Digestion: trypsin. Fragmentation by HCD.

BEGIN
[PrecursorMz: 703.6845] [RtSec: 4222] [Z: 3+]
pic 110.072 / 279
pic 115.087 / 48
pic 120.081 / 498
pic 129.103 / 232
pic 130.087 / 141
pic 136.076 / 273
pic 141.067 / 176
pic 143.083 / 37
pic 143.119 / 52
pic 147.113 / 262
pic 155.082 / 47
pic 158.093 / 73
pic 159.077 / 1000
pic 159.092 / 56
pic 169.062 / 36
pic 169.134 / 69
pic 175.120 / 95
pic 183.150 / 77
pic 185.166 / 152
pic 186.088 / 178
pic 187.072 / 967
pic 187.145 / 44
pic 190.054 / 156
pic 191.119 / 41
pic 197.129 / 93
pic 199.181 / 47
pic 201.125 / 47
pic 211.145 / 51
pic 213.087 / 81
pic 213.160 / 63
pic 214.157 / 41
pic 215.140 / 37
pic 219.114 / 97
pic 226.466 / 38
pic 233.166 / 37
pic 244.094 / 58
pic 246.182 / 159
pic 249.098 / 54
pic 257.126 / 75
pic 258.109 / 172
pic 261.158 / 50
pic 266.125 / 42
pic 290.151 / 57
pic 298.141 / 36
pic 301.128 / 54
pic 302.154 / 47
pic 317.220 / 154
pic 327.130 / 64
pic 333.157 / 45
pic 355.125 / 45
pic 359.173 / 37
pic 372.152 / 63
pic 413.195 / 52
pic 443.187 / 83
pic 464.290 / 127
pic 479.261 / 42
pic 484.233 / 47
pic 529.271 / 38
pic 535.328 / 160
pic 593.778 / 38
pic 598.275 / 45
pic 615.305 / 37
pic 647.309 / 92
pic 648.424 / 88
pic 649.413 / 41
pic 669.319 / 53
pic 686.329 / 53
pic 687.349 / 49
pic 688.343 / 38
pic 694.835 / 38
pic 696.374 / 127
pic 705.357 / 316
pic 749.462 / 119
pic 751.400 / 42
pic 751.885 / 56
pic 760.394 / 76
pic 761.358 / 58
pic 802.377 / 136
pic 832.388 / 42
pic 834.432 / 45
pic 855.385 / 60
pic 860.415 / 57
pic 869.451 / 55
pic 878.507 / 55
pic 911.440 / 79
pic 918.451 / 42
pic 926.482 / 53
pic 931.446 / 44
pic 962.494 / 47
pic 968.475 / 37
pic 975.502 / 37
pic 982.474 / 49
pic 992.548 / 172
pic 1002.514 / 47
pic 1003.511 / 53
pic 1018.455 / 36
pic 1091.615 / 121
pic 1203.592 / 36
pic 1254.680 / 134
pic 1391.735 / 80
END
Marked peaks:
- 147.113: y1
- 246.182: y2
- 317.220: y3
- 464.290: y4
- 535.328: y5
- 749.462: y7
- 878.507: y8
- 992.548: y9
- 1091.615: y10
- 1254.680: y11
- 1391.735: y12
- 696.374: y12^2
- 760.394: y13^2
- 869.451: y15^2
- 926.482: y16^2
- 187.072: b2
- 258.109: b3
- 372.152: b4
- 443.187: b5
- 855.385: b8
- 1018.455: b9
- 129.103: y1-H2O
- 130.087: y1-NH3
- 751.400: y13-H2O^2
- 751.885: y13-NH3^2
- 169.062: b2-H2O
- 355.125: b4-NH3
- 159.077: a2
- 115.087: int AA-CO
- 143.083: int AA
- 158.093: int AN-CO
- 186.088: int AN
- 187.145: int TL-CO
- 191.119: int AF-CO
- 197.129: int TL-H2O
- 215.140: int TL
- 219.114: int AF
- 244.094: int NE
- 257.126: int AAN
- 266.125: int QH
- 290.151: int AFA
- 301.128: int HY
- 333.157: int NAF
- 413.195: int FQH
- 484.233: int AFQH
- 110.072: immonium H
- 120.081: immonium F
- 136.076: immonium Y
What it could be:
1. DAANAFQHYVNETLAFAVK, probability 0.99
Modified residues: none
Chemical formula: C96H141N25O29
Precursor error: -0.5 ppm
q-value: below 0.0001
Observed mass: 2108.032 Da